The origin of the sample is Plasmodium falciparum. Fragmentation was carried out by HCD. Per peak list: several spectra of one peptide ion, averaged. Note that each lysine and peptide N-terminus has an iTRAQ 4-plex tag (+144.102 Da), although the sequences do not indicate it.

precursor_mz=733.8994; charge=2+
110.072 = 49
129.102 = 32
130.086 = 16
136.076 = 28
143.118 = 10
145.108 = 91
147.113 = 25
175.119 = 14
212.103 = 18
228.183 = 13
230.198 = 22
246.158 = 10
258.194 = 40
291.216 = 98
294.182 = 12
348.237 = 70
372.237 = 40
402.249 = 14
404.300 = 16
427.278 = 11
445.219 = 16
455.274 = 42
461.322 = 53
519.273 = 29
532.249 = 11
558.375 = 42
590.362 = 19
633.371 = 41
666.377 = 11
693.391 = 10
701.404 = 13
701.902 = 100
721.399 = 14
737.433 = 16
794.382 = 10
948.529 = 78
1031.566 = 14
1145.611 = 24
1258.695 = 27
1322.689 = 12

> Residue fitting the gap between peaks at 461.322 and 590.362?
The spacing comes out at 129.040. That corresponds to glutamate (E), residue mass 129.043.

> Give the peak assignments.
291.216 = y(1) +K, 348.237 = y(2) +G, 461.322 = y(3) +L, 590.362 = y(4) +E, 737.433 = y(5) +F, 948.529 = y(7) +PN, 258.194 = b(1) +L, 372.237 = b(2) +N, 519.273 = b(3) +M(ox), 1031.566 = y(8)-CH4SO, 1145.611 = y(9)-CH4SO, 455.274 = b(3)-CH4SO, 666.377 = b(5)-CH4SO, 230.198 = a(1), 701.902 = prec-CH4SO++, 145.108 = tag ion

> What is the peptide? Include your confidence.
  LNM(ox)PNFELGK 99%

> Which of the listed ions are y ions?
y1, y2, y3, y4, y5 and y7.